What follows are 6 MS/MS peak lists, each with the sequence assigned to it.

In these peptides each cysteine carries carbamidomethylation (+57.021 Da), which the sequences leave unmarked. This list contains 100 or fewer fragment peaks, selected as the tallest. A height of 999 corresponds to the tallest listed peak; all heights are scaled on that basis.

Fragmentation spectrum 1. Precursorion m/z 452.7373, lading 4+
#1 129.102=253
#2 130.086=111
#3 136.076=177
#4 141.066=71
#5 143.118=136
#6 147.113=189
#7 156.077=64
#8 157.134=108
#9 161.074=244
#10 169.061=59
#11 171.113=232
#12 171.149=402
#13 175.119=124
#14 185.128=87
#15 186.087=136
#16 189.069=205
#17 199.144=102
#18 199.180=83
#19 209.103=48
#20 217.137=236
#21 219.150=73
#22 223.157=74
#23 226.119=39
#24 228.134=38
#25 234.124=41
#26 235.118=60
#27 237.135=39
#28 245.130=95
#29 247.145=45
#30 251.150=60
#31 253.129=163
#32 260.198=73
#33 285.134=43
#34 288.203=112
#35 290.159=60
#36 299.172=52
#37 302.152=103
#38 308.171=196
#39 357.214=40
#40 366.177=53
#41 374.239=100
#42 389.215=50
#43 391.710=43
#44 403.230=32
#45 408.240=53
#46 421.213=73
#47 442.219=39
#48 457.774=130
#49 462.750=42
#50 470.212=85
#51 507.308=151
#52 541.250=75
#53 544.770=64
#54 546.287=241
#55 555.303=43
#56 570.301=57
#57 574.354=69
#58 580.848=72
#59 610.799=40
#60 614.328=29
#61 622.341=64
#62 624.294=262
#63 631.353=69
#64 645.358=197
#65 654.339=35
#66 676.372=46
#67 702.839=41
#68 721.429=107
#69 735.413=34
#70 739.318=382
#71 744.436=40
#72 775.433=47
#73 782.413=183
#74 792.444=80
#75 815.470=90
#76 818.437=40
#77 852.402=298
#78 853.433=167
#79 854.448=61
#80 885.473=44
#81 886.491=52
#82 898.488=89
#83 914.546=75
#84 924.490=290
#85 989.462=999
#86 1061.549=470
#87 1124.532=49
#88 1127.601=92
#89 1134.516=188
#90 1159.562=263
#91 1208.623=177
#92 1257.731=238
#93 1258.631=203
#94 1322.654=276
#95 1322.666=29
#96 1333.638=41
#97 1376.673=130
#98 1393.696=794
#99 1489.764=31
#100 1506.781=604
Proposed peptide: LGMLANFHAAHVGDNLK, probability 99%
Intensity explained: 38% | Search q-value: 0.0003 | Order not fixed by the main ion series: L1-G2, G13-D14
Fragment matches:
y13: 1393.696
y14: 1506.781
y10: 1061.549
y9: 924.490
y12: 1322.654
y1-H2O: 129.102
y5: 546.287
b2: 171.113
y6: 645.358
AHV internal: 308.171
y1: 147.113
y7: 782.413
y11: 1208.623
a2: 143.118
y13-NH3: 1376.673
y1-NH3: 130.086
b3: 302.152
y3: 374.239
ANFH internal: 470.212
y2: 260.198
LAN internal: 299.172
y7²⁺: 391.710
y9²⁺: 462.750
y3-NH3: 357.214
y14-NH3: 1489.764

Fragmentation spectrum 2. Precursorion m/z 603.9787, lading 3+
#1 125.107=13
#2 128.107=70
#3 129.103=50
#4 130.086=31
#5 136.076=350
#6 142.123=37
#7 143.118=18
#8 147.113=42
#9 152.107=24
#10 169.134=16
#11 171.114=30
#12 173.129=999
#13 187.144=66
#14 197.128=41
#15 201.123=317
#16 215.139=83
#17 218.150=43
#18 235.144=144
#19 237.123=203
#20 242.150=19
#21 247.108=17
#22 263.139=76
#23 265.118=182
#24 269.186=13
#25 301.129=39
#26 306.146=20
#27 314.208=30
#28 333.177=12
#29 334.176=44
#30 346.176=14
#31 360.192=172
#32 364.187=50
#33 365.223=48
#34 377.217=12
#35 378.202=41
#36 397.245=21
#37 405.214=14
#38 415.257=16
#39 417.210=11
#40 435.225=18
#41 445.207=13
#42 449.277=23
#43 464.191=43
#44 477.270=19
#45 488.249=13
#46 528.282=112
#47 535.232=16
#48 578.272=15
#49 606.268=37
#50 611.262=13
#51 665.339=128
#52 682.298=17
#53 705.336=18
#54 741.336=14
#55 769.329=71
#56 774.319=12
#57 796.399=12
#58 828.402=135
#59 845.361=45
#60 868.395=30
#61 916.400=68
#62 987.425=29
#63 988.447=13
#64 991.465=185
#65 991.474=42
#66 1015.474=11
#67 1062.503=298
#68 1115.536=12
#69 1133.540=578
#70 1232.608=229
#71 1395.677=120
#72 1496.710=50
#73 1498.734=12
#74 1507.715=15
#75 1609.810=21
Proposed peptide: SILTYVAAYYHYFAK, probability 99%
Intensity explained: 88% | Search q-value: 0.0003 | Order not fixed by the main ion series: S1-I2
Fragment matches:
a2: 173.129
y9: 1133.540
Y immonium: 136.076
b2: 201.123
y8: 1062.503
y10: 1232.608
TY-CO internal: 237.123
y7: 991.465
TY internal: 265.118
LTY-H2O internal: 360.192
YV-CO internal: 235.144
y6: 828.402
y5: 665.339
y11: 1395.677
y4: 528.282
LT internal: 215.139
YV internal: 263.139
LT-CO internal: 187.144
TYV internal: 364.187
y12: 1496.710
y1-H2O: 129.103
y3: 365.223
YVA internal: 334.176
y2: 218.150
YYH internal: 464.191
y1: 147.113
LT-H2O internal: 197.128
LTY internal: 378.202
YH internal: 301.129
y1-NH3: 130.086
VA internal: 171.114
b3: 314.208
y13: 1609.810
b4-H2O: 397.245
AAY internal: 306.146
VAA internal: 242.150
LTYV internal: 477.270
TYVA internal: 435.225
VA-CO internal: 143.118
TY-H2O internal: 247.108
AYYH internal: 535.232
b4: 415.257
TYV-H2O internal: 346.176
YVAA internal: 405.214
YHYF internal: 611.262
y5²⁺: 333.177
y13-H2O²⁺: 796.399

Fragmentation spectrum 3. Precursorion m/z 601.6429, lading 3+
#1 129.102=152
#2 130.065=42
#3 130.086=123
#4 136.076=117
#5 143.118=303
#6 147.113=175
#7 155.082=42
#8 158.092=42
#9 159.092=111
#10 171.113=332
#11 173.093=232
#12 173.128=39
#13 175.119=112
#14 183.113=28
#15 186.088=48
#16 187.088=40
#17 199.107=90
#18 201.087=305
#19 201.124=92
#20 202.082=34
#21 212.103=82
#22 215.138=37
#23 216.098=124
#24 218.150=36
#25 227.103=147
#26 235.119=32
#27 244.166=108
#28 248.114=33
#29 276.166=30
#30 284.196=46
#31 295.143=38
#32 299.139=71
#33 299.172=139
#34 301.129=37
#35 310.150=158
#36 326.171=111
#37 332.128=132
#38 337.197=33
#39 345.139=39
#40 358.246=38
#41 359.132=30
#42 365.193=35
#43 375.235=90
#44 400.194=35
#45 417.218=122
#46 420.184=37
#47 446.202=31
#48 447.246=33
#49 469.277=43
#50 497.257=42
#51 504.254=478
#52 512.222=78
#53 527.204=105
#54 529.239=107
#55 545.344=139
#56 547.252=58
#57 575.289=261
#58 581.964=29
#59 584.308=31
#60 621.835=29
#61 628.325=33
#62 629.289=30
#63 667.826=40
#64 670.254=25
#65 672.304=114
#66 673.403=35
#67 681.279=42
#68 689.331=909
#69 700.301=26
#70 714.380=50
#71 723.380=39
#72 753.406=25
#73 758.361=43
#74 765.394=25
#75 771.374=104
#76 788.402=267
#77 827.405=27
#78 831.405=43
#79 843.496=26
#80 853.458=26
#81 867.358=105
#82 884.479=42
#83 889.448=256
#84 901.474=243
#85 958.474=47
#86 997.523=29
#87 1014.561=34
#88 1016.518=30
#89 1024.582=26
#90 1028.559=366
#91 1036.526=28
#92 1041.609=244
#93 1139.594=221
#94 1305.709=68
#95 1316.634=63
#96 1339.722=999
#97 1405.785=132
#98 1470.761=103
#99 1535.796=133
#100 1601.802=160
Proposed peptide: AVLGQPNSFTVNASNAGR, probability 99%
Intensity explained: 34% | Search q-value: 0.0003 | Order not fixed by the main ion series: A1-V2, G4-Q5, P6-S8, N15-G17
Fragment matches:
y7: 689.331
y5: 504.254
b2: 171.113
a2: 143.118
y8: 788.402
y6: 575.289
y9: 889.448
LGQ internal: 299.172
y4: 417.218
y7-NH3: 672.304
y1: 175.119
y8-NH3: 771.374
y13-H2O: 1316.634
PNSFT internal: 547.252
b3: 284.196
b5: 469.277
y1-NH3: 158.092
y13²⁺: 667.826
y4-NH3: 400.194
PNSF internal: 446.202
y10: 1036.526

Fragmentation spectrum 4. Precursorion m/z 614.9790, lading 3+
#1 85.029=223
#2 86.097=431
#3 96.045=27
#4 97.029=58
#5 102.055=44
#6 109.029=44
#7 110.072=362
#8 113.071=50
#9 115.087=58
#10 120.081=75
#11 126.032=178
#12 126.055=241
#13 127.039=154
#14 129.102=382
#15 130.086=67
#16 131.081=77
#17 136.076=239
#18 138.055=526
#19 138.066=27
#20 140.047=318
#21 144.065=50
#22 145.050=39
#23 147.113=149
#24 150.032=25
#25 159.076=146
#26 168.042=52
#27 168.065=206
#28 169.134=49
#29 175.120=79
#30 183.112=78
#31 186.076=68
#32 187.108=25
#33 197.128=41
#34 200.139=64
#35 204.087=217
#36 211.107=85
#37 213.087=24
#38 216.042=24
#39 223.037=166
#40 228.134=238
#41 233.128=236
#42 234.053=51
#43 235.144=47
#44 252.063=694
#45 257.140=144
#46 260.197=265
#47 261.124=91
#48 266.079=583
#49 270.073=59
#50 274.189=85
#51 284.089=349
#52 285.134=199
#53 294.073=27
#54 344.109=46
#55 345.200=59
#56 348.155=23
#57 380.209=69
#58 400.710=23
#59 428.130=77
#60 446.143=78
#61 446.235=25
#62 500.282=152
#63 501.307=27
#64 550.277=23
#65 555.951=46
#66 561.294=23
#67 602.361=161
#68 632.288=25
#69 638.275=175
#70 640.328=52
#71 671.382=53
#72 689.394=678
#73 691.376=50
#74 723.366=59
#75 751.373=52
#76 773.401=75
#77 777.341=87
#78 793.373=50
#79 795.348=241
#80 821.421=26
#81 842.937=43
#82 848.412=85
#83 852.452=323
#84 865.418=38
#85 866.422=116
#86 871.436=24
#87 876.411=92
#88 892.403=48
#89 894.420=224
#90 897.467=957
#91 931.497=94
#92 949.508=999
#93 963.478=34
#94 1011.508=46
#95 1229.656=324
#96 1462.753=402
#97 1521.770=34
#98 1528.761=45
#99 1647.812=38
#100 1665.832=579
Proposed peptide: TGTDEKYVPYSTTRPK, probability 99%
Intensity explained: 29% | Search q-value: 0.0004 | Order not fixed by the main ion series: T3-K6, T12-P15
Fragment matches:
y8: 949.508
y6: 689.394
y1-H2O: 129.102
y7: 852.452
b7: 795.348
Y immonium: 136.076
b8: 894.420
y5: 602.361
y1: 147.113
b2: 159.076
a8: 866.422
y8-H2O: 931.497
b8-H2O: 876.411
b7-H2O: 777.341
a2: 131.081
y1-NH3: 130.086
y6²⁺: 345.200
y6-H2O: 671.382
E immonium: 102.055
y14²⁺: 842.937
STTR internal: 446.235
b6: 632.288
y15²⁺: 871.436
PYS internal: 348.155

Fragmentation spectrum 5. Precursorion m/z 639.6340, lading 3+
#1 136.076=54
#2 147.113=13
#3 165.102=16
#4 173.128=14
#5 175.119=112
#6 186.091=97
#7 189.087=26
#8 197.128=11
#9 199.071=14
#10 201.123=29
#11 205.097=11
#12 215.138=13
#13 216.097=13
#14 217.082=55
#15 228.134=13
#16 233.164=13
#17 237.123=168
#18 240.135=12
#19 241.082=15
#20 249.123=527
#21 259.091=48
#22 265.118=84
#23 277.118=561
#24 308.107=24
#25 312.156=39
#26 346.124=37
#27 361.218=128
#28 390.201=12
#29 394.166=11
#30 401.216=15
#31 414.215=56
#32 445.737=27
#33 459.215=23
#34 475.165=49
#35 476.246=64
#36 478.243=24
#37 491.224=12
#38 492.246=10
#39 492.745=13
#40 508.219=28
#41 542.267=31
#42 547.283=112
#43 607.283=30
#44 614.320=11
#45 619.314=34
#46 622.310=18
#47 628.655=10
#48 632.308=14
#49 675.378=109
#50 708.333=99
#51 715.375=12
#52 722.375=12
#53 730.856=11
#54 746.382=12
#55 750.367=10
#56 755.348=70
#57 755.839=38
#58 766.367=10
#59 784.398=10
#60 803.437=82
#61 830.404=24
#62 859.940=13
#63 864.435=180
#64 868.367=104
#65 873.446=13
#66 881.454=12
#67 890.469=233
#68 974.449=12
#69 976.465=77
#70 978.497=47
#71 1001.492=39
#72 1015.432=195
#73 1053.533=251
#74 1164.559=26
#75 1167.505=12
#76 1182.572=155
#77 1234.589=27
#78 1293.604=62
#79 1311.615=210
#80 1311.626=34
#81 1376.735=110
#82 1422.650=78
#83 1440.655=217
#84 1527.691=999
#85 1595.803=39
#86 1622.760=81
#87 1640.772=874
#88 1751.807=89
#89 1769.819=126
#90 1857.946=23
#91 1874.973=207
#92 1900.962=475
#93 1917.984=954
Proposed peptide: FEISEEEYSQKADSVR, probability 99%
Intensity explained: 61% | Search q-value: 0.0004 | Order not fixed by the main ion series: S14-V15
Fragment matches:
y13: 1527.691
y14: 1640.772
b2: 277.118
a2: 249.123
y9: 1053.533
y8: 890.469
y12: 1440.655
y11: 1311.615
y10: 1182.572
y3: 361.218
y15: 1769.819
y5: 547.283
y1: 175.119
y6: 675.378
y15-H2O: 1751.807
y7: 803.437
y14-H2O: 1622.760
y12-H2O: 1422.650
y13-H2O²⁺: 755.348
y4: 476.246
y11-H2O: 1293.604
SE internal: 217.082
Y immonium: 136.076
SEEE internal: 475.165
EE internal: 259.091
y13-NH3²⁺: 755.839
SEE internal: 346.124
IS internal: 201.123
y8²⁺: 445.737
y10-H2O: 1164.559
SE-CO internal: 189.087
EE-H2O internal: 241.082
SE-H2O internal: 199.071
IS-CO internal: 173.128
SQ internal: 216.097
y8-NH3: 873.446
b3: 390.201

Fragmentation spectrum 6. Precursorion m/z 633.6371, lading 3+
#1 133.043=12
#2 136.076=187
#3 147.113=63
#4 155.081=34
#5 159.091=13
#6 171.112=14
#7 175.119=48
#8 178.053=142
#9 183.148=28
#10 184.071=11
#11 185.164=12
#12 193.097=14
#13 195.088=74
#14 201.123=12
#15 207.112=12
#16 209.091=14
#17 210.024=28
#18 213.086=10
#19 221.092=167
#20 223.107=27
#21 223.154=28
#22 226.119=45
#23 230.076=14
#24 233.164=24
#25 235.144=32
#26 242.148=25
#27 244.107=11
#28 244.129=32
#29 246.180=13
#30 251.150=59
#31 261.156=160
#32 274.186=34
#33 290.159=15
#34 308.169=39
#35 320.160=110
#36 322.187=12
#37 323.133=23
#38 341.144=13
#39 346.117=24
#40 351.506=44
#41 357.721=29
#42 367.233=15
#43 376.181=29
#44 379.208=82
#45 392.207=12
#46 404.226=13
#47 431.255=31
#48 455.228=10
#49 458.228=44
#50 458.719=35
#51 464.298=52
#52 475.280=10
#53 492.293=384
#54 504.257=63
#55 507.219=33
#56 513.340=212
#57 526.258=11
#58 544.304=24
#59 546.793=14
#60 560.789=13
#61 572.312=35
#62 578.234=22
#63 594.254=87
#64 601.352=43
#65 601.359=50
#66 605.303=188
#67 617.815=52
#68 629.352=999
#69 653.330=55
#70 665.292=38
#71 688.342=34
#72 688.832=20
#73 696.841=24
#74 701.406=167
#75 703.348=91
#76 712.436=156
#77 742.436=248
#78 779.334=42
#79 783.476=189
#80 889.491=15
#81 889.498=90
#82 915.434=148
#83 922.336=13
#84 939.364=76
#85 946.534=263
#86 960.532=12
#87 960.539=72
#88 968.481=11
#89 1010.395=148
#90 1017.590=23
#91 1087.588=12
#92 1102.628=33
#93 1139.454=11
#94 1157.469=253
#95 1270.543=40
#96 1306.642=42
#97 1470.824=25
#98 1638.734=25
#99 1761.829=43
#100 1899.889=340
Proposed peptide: HGIAIHIFACNASMDNK, probability 99%
Intensity explained: 51% | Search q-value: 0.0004 | Order not fixed by the main ion series: none
Fragment matches:
b6: 629.352
b5: 492.293
y10: 1157.469
b7: 742.436
y2: 261.156
y9: 1010.395
b8: 889.498
y5: 594.254
b4: 379.208
y8: 939.364
b2: 195.088
b9: 960.539
y1: 147.113
IH internal: 251.150
b12²⁺: 653.330
b11²⁺: 617.815
a5: 464.298
a6: 601.359
y16: 1761.829
y7: 779.334
y11: 1270.543
b3: 308.169
y6: 665.292
b13-NH3²⁺: 688.342
y4: 507.219
y2-NH3: 244.129
y3: 376.181
IH-CO internal: 223.154
GIA internal: 242.148
b15: 1638.734
b13²⁺: 696.841
ACN internal: 346.117
b3-H2O: 290.159
GI internal: 171.112
DN internal: 230.076
b10²⁺: 560.789
y8-NH3: 922.336
AIH internal: 322.187
C(cam) immonium: 133.043
y10-H2O: 1139.454

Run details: The origin of the sample is Nematostella vectensis. Cleavage enzyme: trypsin. MS used: Q Exactive. Where isotope peaks gave a fragment's charge, it was converted to its singly charged m/z.